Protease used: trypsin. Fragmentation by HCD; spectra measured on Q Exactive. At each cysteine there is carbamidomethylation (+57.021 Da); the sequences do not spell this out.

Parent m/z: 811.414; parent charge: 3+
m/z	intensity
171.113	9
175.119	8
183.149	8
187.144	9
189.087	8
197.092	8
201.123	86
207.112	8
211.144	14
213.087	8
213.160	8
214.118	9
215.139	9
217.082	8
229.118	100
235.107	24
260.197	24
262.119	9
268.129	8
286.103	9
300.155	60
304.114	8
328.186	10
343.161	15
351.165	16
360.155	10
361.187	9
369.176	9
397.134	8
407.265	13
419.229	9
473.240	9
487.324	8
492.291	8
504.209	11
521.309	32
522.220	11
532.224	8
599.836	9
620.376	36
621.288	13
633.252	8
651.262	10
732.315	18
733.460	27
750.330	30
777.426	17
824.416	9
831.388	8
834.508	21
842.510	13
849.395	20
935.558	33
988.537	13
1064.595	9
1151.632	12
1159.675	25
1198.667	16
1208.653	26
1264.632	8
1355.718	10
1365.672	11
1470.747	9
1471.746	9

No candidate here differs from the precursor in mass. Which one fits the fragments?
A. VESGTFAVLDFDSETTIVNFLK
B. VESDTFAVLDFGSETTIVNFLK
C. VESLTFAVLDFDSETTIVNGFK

Candidate B: VESDTFAVLDFGSETTIVNFLK.

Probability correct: 0.99
Fragment matches: 229.118 is b2, 201.123 is a2, 620.376 is y5, 935.558 is y8, 521.309 is y4, 750.330 is b7, 733.460 is y6, 1208.653 is y11, 260.197 is y2, 834.508 is y7, 849.395 is b8, 732.315 is b7-H2O, 407.265 is y3, 1151.632 is y10, 328.186 is internal VLD, 1355.718 is y12, 215.139 is internal TI, 214.118 is internal VN, 1064.595 is y9, 361.187 is internal VNF, 286.103 is internal SDT-H2O, 1471.746 is y13 isotope, 1470.747 is y13, 171.113 is internal AV, 262.119 is internal NF, 187.144 is internal TI-CO, 419.229 is internal TFAV, 213.160 is internal VL, 217.082 is internal ES, 532.224 is b5, 831.388 is b8-H2O, 189.087 is internal ES-CO, 304.114 is internal SDT